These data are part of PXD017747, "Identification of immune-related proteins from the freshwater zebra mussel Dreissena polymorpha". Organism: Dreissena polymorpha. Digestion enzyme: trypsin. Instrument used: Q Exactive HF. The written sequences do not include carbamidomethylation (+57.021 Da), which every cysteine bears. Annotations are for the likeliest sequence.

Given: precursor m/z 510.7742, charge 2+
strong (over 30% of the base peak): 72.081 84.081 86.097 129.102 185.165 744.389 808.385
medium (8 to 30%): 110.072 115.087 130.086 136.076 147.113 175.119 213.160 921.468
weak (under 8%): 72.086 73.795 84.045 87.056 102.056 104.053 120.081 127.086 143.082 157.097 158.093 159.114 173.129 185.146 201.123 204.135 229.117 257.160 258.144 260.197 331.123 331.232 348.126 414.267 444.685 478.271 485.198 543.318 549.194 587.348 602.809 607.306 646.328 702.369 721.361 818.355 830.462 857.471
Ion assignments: y1 = 147.113; y2 = 260.197; y3 = 331.232; y4 = 478.271; y5 = 607.306; y6 = 721.361; y7 = 808.385; y8 = 921.468; b2 = 213.160; y1-H2O = 129.102; y1-NH3 = 130.086; y7-CH4SO = 744.389; y8-CH4SO = 857.471; a2 = 185.165; internal-LS-CO = 173.129; internal-LS = 201.123; internal-SNE = 331.123; imm V = 72.081; imm E-H2O = 84.045; imm K-NH3 = 84.081; imm L/I = 86.097; imm N = 87.056; imm E = 102.056; imm M = 104.053
First choice: VLSNEM(ox)ALK (very strong)
Mods: oxidation on M6 | Calculated mass: 1019.5321 Da | Precursor error: +1.7 ppm | Cleavages seen: 8 of 8 | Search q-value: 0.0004 | From protein: Uncharacterized protein (DPMN_081111, A0A9D3Y7F7)